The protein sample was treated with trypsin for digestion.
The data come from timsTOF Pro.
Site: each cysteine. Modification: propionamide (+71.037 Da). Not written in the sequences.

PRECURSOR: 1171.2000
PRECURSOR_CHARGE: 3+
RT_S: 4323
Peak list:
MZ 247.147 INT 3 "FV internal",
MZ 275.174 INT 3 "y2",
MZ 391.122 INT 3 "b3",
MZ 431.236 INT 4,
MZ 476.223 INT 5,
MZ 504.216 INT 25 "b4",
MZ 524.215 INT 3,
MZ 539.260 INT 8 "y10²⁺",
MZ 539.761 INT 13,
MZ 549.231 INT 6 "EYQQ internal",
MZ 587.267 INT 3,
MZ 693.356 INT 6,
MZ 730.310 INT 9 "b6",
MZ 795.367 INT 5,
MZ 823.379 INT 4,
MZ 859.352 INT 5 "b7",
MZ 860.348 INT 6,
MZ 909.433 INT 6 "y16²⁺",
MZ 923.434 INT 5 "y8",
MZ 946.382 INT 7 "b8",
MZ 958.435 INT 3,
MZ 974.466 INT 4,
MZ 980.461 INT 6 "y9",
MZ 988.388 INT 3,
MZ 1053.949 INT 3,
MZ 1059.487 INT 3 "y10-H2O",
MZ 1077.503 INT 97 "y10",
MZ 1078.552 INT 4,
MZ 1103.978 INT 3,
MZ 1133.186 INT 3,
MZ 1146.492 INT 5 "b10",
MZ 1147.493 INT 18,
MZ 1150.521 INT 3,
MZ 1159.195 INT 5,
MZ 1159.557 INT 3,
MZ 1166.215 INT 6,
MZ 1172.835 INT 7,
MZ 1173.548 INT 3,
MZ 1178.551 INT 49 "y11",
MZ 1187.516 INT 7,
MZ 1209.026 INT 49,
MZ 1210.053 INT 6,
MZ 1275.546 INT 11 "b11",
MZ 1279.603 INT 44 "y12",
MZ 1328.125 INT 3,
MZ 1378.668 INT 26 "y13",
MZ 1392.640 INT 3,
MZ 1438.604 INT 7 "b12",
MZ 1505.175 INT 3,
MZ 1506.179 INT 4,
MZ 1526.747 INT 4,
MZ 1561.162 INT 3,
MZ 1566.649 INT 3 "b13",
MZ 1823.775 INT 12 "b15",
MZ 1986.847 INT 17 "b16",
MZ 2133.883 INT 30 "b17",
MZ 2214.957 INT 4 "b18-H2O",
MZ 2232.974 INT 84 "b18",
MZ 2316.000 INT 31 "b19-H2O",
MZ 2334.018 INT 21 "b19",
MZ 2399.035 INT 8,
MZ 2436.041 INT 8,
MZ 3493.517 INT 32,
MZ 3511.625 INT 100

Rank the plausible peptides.
M(+15.99)QDLPEESSLEYQQEYFVTTPGTETSETQK (high, 99%)

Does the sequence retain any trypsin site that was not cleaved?
Zero missed sites.

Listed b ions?
b3, b4, b6, b7, b8, b10, b11, b12, b13, b15, b16, b17, b18 and b19.

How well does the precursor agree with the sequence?
The calculated m/z equals 1171.1909; accordingly, the error equals +7.8 ppm.